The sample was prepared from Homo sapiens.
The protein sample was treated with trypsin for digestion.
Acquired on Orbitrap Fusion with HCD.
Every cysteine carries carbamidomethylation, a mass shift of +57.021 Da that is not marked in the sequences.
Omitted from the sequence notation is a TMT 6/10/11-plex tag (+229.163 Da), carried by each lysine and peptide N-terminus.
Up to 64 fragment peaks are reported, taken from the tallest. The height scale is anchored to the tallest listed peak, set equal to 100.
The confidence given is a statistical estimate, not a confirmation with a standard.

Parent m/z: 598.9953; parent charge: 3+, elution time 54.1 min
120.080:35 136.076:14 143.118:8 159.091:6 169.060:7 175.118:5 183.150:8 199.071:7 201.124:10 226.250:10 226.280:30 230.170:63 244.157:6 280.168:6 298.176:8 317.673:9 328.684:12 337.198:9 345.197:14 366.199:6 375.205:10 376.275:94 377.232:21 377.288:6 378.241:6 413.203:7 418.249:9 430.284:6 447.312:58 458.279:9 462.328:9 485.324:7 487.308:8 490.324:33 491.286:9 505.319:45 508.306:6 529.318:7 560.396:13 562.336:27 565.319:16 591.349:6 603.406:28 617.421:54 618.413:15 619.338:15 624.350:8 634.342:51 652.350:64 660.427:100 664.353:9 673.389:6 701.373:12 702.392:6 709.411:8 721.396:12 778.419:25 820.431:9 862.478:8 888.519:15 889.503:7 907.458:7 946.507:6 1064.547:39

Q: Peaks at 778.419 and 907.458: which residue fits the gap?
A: gap=129.039; residue=glutamate (E); residue mass=129.043

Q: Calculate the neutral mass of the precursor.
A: The expression (m/z − 1.00728) × 3 evaluates to 1793.964 Da.

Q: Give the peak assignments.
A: 376.275 = y1 +K; 505.319 = y2 +E; 721.396 = y4 +SE; 778.419 = y5 +G; 907.458 = y6 +E; 490.324 = b2 +FL; 603.406 = b3 +L; 660.427 = b4 +G; 888.519 = b6 +PM; 487.308 = y2-H2O; 244.157 = y2-H2O++; 462.328 = a2; 120.080 = imm(F); 230.170 = intact tag

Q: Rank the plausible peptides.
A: FLLGPMEGSEEK (99%)